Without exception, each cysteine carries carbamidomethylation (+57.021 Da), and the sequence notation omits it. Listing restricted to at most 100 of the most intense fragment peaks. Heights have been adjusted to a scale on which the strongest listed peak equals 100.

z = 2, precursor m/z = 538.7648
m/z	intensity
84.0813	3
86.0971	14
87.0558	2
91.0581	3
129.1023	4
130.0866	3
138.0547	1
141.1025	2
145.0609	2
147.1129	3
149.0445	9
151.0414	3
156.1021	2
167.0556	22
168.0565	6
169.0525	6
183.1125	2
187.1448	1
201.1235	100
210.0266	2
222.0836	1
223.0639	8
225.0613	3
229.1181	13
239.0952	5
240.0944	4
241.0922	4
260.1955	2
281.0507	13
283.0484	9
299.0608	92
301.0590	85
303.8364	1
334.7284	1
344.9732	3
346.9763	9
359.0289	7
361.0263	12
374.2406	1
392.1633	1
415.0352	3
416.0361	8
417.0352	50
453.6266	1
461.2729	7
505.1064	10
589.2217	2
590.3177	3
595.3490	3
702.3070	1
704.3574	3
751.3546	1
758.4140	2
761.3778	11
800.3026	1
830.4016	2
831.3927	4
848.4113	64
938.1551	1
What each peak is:
mz,ion
147.1129,y1
260.1955,y2
374.2406,y3
461.2729,y4
590.3177,y5
704.3574,y6
761.3778,y7
848.4113,y8
229.1181,b2
129.1023,y1-H2O
130.0866,y1-NH3
830.4016,y8-H2O
831.3927,y8-NH3
800.3026,b8-NH3
201.1235,a2
84.0813,imm. K-NH3
86.0971,imm. L/I
87.0558,imm. N
Sequences that fit:
1. DISGNESNLK (prob. 99%)
PTMs: none
Formula: C43H73N13O19
Calculated monoisotopic mass: 1075.5146 Da
Precursor mass error: +0.4 ppm
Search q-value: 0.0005
Protein's organism: Flavobacterium johnsoniae
Measured neutral mass: 1075.515 Da

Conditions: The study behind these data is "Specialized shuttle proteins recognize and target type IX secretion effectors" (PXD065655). Derived from Flavobacterium johnsoniae. The sample: strain: CJ1827 (streptomycin-resistant derivative of ATCC 17061); material: cell lysate; medium: Casitone Yeast Extract (CYE); extract: anti-GFP co-immunoprecipitation after DSSO cross-linking. The sample was digested using trypsin. Measured on Q Exactive Plus. Multiply charged fragments may be listed at their singly charged m/z, since the data were charge-deconvoluted.